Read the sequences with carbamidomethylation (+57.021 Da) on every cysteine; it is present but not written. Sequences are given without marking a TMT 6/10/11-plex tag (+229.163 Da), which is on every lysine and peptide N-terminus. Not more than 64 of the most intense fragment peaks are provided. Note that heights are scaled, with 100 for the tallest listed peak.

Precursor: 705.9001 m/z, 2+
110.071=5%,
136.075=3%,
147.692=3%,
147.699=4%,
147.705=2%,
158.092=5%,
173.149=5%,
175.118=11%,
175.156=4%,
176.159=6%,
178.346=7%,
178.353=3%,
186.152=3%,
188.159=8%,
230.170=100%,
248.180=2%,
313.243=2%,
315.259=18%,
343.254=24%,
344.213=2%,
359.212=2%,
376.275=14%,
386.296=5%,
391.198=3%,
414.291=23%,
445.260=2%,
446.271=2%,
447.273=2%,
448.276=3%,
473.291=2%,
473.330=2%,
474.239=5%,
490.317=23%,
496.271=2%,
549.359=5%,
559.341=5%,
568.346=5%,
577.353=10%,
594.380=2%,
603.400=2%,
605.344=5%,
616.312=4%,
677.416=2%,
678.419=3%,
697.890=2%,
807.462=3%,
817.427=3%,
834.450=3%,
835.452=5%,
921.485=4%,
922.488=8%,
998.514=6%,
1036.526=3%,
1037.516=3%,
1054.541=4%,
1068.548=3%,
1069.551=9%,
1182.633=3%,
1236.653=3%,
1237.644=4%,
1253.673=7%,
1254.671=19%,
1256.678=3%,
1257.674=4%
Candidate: LAYQTDNK - 99%
Calculated mass: 1409.7920 Da; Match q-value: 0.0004; Protein: Tetratricopeptide repeat protein 19, mitochondrial (TTC19, Q6DKK2); Residues: 125-132; Taxon: Homo sapiens
Interpreted peaks:
110.071=5% ?,
136.075=3% Y immonium,
147.692=3% ?,
147.699=4% ?,
147.705=2% ?,
158.092=5% ?,
173.149=5% ?,
175.118=11% ?,
175.156=4% ?,
176.159=6% ?,
178.346=7% ?,
178.353=3% ?,
186.152=3% ?,
188.159=8% ?,
230.170=100% tag ion,
248.180=2% ?,
313.243=2% ?,
315.259=18% a1,
343.254=24% b1,
344.213=2% ?,
359.212=2% ?,
376.275=14% y1,
386.296=5% a2,
391.198=3% ?,
414.291=23% b2,
445.260=2% ?,
446.271=2% ?,
447.273=2% ?,
448.276=3% ?,
473.291=2% y2-NH3,
473.330=2% ?,
474.239=5% ?,
490.317=23% y2,
496.271=2% ?,
549.359=5% a3,
559.341=5% b3-H2O,
568.346=5% ?,
577.353=10% b3,
594.380=2% ?,
603.400=2% ?,
605.344=5% y3,
616.312=4% ?,
677.416=2% ?,
678.419=3% ?,
697.890=2% ?,
807.462=3% ?,
817.427=3% y5-NH3,
834.450=3% y5,
835.452=5% ?,
921.485=4% b6,
922.488=8% ?,
998.514=6% ?,
1036.526=3% ?,
1037.516=3% ?,
1054.541=4% ?,
1068.548=3% y7,
1069.551=9% ?,
1182.633=3% ?,
1236.653=3% ?,
1237.644=4% ?,
1253.673=7% ?,
1254.671=19% ?,
1256.678=3% ?,
1257.674=4% ?

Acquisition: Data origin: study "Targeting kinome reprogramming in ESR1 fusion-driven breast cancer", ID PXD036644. Species in the dataset: Homo sapiens and Mus musculus. Sample details: material: patient-derived xenograft tumor; clinical group: ER-positive breast cancer; fraction: 04. Proteins were subjected to digestion with trypsin. Recorded with HCD fragmentation (instrument: LTQ Orbitrap).